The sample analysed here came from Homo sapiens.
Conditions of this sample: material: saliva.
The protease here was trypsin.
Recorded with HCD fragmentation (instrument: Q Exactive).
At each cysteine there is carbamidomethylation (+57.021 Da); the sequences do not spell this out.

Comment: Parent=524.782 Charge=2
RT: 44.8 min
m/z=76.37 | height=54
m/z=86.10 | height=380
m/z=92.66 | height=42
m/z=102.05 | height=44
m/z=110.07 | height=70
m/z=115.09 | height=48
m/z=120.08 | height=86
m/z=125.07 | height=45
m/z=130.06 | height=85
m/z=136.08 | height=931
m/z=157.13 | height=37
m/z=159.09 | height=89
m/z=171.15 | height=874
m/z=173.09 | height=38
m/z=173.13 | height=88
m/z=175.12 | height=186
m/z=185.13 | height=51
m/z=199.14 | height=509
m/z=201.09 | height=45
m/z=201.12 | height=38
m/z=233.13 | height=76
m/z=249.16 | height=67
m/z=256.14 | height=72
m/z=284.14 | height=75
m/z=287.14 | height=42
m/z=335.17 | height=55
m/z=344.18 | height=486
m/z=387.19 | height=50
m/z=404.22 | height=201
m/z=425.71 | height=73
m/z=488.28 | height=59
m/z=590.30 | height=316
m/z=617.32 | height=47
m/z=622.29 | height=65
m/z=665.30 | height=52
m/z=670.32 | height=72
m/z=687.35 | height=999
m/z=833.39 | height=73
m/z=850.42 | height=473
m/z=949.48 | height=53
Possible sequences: {"VVYPWTQR": "secure, 99%"}
Elemental formula: C50H73N13O12; Theoretical neutral mass: 1047.5502 Da; Cleavages seen: 6 of 7; Observed mass: 1047.549 Da
Peak identities:
m/z=76.37 | height=54 | assignment=?
m/z=86.10 | height=380 | assignment=?
m/z=92.66 | height=42 | assignment=?
m/z=102.05 | height=44 | assignment=?
m/z=110.07 | height=70 | assignment=?
m/z=115.09 | height=48 | assignment=?
m/z=120.08 | height=86 | assignment=?
m/z=125.07 | height=45 | assignment=?
m/z=130.06 | height=85 | assignment=?
m/z=136.08 | height=931 | assignment=imm(Y)
m/z=157.13 | height=37 | assignment=?
m/z=159.09 | height=89 | assignment=imm(W)
m/z=171.15 | height=874 | assignment=a2
m/z=173.09 | height=38 | assignment=?
m/z=173.13 | height=88 | assignment=?
m/z=175.12 | height=186 | assignment=y1
m/z=185.13 | height=51 | assignment=?
m/z=199.14 | height=509 | assignment=b2
m/z=201.09 | height=45 | assignment=?
m/z=201.12 | height=38 | assignment=?
m/z=233.13 | height=76 | assignment=?
m/z=249.16 | height=67 | assignment=?
m/z=256.14 | height=72 | assignment=internal-PW-CO
m/z=284.14 | height=75 | assignment=internal-PW
m/z=287.14 | height=42 | assignment=y4-NH3^2
m/z=335.17 | height=55 | assignment=y5-H2O^2
m/z=344.18 | height=486 | assignment=y5^2
m/z=387.19 | height=50 | assignment=y3-NH3
m/z=404.22 | height=201 | assignment=y3
m/z=425.71 | height=73 | assignment=y6^2
m/z=488.28 | height=59 | assignment=?
m/z=590.30 | height=316 | assignment=y4
m/z=617.32 | height=47 | assignment=?
m/z=622.29 | height=65 | assignment=?
m/z=665.30 | height=52 | assignment=?
m/z=670.32 | height=72 | assignment=y5-NH3
m/z=687.35 | height=999 | assignment=y5
m/z=833.39 | height=73 | assignment=y6-NH3
m/z=850.42 | height=473 | assignment=y6
m/z=949.48 | height=53 | assignment=y7